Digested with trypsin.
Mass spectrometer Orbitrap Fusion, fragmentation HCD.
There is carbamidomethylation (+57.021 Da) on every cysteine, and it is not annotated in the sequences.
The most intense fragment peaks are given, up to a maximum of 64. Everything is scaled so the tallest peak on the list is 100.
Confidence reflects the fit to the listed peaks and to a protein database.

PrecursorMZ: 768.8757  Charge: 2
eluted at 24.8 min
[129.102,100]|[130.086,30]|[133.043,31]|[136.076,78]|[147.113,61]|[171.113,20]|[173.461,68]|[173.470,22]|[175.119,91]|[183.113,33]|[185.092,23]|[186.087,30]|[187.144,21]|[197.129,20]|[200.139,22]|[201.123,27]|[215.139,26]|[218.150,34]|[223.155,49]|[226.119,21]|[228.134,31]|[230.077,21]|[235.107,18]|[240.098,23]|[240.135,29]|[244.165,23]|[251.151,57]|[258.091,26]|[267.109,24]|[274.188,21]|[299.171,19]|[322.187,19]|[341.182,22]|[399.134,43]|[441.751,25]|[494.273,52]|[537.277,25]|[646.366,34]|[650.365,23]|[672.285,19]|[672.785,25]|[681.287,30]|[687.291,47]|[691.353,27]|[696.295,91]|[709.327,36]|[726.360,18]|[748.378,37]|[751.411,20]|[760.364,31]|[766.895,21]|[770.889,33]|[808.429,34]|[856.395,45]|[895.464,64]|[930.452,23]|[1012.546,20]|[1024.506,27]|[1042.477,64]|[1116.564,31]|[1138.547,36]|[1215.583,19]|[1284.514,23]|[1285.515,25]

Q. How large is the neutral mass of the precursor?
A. 1535.737 Da, from (m/z − 1.00728) × 2.

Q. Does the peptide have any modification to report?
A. The answer is no.

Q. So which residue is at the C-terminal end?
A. Arginine, R.

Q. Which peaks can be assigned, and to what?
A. y1 = 175.119 | y9 = 895.464 | y4 = 494.273 | y11 = 1138.547 | y8 = 808.429 | prec-17^2 = 760.364 | y10 = 1024.506 | y6 = 650.365 | y7 = 751.411

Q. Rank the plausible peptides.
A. {"GNLNNESGTGVAFTR": "near certain"}

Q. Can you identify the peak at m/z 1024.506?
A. For m/z 1024.506, the assignment is y10: the last 10 residues (ESGTGVAFTR), charge 1+.

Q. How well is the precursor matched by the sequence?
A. Computed m/z 768.8737, giving +2.6 ppm error.

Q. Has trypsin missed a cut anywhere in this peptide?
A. It has none.